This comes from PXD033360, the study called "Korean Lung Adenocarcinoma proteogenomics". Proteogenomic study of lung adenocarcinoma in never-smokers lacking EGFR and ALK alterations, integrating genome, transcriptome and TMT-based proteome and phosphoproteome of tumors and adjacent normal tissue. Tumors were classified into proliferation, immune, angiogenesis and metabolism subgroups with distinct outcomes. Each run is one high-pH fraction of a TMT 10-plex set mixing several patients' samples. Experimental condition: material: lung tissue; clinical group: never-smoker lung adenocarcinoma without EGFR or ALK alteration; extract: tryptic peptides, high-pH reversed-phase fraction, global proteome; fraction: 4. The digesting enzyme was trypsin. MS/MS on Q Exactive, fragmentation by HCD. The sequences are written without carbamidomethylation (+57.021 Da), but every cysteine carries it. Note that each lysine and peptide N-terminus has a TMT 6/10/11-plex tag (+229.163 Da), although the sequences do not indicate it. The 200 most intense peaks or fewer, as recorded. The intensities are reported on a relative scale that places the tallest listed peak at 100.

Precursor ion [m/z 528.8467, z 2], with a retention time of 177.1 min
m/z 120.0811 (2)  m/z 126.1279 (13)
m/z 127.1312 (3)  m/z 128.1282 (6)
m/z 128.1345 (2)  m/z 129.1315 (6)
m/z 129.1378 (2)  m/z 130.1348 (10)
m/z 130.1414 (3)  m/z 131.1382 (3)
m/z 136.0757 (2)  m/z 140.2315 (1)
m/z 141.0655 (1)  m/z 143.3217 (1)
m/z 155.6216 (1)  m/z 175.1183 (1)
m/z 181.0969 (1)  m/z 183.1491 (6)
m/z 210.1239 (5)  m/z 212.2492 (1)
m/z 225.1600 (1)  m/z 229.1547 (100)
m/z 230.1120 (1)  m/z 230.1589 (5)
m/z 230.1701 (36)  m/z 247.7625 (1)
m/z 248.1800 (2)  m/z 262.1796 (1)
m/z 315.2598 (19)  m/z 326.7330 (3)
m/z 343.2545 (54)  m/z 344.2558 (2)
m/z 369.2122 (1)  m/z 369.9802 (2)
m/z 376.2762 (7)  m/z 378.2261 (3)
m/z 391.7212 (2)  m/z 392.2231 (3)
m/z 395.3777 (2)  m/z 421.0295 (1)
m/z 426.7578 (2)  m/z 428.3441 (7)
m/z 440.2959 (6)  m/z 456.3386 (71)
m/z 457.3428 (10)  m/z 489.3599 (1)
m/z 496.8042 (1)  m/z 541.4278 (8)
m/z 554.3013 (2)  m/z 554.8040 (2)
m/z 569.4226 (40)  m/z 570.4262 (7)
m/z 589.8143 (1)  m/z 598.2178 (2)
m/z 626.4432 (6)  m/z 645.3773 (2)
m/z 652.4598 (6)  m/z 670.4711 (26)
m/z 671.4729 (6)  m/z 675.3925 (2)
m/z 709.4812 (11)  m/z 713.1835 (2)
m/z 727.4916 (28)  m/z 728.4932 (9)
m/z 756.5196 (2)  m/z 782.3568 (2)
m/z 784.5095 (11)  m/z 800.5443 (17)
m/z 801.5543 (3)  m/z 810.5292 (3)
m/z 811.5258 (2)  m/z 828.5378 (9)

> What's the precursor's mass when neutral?
From (m/z − 1.00728) × 2 we get 1055.679 Da.

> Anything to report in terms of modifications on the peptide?
None.

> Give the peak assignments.
126.1279 reporter ion; 127.1312 reporter ion; 128.1282 reporter ion; 128.1345 reporter ion; 129.1315 reporter ion; 129.1378 reporter ion; 130.1348 reporter ion; 130.1414 reporter ion; 131.1382 reporter ion; 229.1547 y2; 230.1589 y2 iso1; 230.1701 cleaved tag; 315.2598 a1; 343.2545 b1; 344.2558 b1 iso1; 369.2122 y4-H2O; 428.3441 a2; 456.3386 b2; 457.3428 b2 iso1; 541.4278 a3; 569.4226 b3; 570.4262 b3 iso1; 652.4598 b4-H2O; 670.4711 b4; 671.4729 b4 iso1; 709.4812 b5-H2O; 727.4916 b5; 728.4932 b5 iso1; 800.5443 a6; 801.5543 a6 iso1; 810.5292 b6-H2O; 811.5258 b6-H2O iso1; 828.5378 b6

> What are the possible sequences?
1. LLLTGTPL (prob. 0.85)
2. other (prob. 0.15)

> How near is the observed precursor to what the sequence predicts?
m/z (calc) = 528.8469; error = -0.5 ppm.

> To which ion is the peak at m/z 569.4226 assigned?
m/z: 569.4226 | Ion: b3 | Description: the first 3 residues (LLL), charge 1+

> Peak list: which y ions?
y2.

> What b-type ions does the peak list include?
b1, b2, b3, b4, b5 and b6.